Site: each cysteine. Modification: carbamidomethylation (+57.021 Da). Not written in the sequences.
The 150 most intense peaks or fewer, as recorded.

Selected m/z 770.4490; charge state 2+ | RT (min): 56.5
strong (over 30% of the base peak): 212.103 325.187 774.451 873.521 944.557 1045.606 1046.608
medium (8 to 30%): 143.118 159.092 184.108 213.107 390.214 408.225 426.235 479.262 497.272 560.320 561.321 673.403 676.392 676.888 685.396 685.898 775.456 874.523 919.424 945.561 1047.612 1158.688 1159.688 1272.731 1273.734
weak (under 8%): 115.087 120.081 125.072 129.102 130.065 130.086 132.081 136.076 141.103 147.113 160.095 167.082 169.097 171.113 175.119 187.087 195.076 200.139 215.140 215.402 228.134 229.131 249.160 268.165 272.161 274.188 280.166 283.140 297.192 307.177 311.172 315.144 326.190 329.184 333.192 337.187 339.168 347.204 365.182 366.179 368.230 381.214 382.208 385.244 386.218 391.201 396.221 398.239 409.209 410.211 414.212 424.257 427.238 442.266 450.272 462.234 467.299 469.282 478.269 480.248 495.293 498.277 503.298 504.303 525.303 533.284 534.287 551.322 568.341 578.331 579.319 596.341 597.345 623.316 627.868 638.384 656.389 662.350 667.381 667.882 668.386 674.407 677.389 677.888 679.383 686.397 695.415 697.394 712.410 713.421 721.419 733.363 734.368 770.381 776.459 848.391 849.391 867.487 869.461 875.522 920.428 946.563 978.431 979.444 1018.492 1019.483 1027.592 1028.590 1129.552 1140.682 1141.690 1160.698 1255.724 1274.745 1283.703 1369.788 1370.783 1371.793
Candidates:
* VAPNLTAVTIGLGWK, almost certain
Mods: none
Calculated monoisotopic mass: 1538.8821 Da
Error: +0.9 ppm
Explained intensity: 78%
Backbone bonds with an ion: 13 of 14
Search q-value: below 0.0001
Observed mass: 1538.883 Da
Stretches of unproven order: V1-A2
Identified fragments: 129.102 -> y1-H2O, 130.086 -> y1-NH3, 141.103 -> int AP-CO, 143.118 -> a2, 147.113 -> y1, 159.092 -> imm. W, 160.095 -> imm. W isotope, 169.097 -> int AP, 171.113 -> b2, 184.108 -> int PN-CO, 200.139 -> int NL-CO, 212.103 -> int PN, 213.107 -> int PN isotope, 215.140 -> int LT, 228.134 -> int NL, 268.165 -> b3, 272.161 -> int TAV, 283.140 -> int APN, 311.172 -> int NLT-H2O, 325.187 -> int PNL, 326.190 -> int PNL isotope, 329.184 -> int NLT, 333.192 -> y2, 365.182 -> b4-NH3, 382.208 -> b4, 385.244 -> int LTAV, 390.214 -> y3, 414.212 -> int GLGW, 426.235 -> int PNLT, 427.238 -> int PNLT isotope, 467.299 -> a5, 478.269 -> b5-NH3, 495.293 -> b5, 497.272 -> int PNLTA, 498.277 -> int PNLTA isotope, 503.298 -> y4, 504.303 -> y4 isotope, 560.320 -> y5, 561.321 -> y5 isotope, 578.331 -> b6-H2O, 579.319 -> b6-NH3, 596.341 -> b6, 597.345 -> b6 isotope, 627.868 -> y12-H2O 2+, 667.381 -> b7, 668.386 -> b7 isotope, 673.403 -> y6, 674.407 -> y6 isotope, 676.392 -> y13-H2O 2+, 676.888 -> y13-H2O 2+ isotope, 677.389 -> y13-H2O 2+ 2nd isotope, 677.888 -> y13-H2O 2+ 3rd isotope, 685.396 -> y13 2+, 685.898 -> y13 2+ isotope, 686.397 -> y13 2+ 2nd isotope, 774.451 -> y7, 775.456 -> y7 isotope, 776.459 -> y7 2nd isotope, 867.487 -> b9, 873.521 -> y8, 874.523 -> y8 isotope, 875.522 -> y8 2nd isotope, 944.557 -> y9, 945.561 -> y9 isotope, 946.563 -> y9 2nd isotope, 1027.592 -> y10-H2O, 1028.590 -> y10-H2O isotope, 1045.606 -> y10, 1046.608 -> y10 isotope, 1047.612 -> y10 2nd isotope, 1140.682 -> y11-H2O, 1141.690 -> y11-H2O isotope, 1158.688 -> y11, 1159.688 -> y11 isotope, 1160.698 -> y11 2nd isotope, 1272.731 -> y12, 1273.734 -> y12 isotope, 1274.745 -> y12 2nd isotope, 1369.788 -> y13, 1370.783 -> y13 isotope, 1371.793 -> y13 2nd isotope
Further peaks fit a co-eluting peptide: YIGACNLDAWQVADAEWTAR (3+, m/z 770.69): 175.119 -> y1, 347.204 -> y3, 533.284 -> y4, 733.363 -> y6, 848.391 -> y7, 919.424 -> y8, 978.431 -> b9, 1018.492 -> y9

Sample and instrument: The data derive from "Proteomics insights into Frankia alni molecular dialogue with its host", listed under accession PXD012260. Sample origin: Frankia alni ACN14a. Proteins were cut into peptides with trypsin. Run on Q Exactive.